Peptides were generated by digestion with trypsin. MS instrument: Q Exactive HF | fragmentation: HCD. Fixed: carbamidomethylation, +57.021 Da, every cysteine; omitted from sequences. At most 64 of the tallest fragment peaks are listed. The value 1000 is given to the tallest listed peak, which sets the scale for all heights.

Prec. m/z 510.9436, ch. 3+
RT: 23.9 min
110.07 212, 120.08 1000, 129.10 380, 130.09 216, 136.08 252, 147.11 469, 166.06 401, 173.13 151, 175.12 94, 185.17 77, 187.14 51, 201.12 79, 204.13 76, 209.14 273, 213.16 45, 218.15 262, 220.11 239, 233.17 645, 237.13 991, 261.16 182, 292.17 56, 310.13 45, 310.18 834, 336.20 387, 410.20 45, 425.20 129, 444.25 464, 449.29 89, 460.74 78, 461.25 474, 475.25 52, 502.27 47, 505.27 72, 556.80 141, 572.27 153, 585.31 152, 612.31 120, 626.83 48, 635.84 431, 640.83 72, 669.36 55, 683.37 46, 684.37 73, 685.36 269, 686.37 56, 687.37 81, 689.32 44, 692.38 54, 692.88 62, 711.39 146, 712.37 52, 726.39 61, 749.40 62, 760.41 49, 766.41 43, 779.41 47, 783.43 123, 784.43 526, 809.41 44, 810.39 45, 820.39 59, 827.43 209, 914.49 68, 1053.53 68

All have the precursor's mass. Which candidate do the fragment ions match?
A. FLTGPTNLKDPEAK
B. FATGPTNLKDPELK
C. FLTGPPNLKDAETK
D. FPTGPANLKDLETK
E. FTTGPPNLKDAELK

Answer: A
Matched b and y ion counts: 10 for A, 3 for B, 6 for C, 2 for D and 2 for E.

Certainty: confident, 99%
Peak labels:
120.08	imm. F
129.10	y_1-H2O
130.09	y_1-NH3
147.11	y_1
201.12	y_2-NH3
218.15	y_2
233.17	a_2
261.16	b_2
444.25	y_4
505.27	precursor-NH3+++
556.80	y_10++
585.31	y_11++
626.83	y_12-H2O++
635.84	y_12++
669.36	y_6-H2O
683.37	y_13-H2O++
687.37	y_6
692.38	y_13++
692.88	y_13++ 13C
783.43	y_7-NH3
827.43	b_8-NH3
914.49	y_8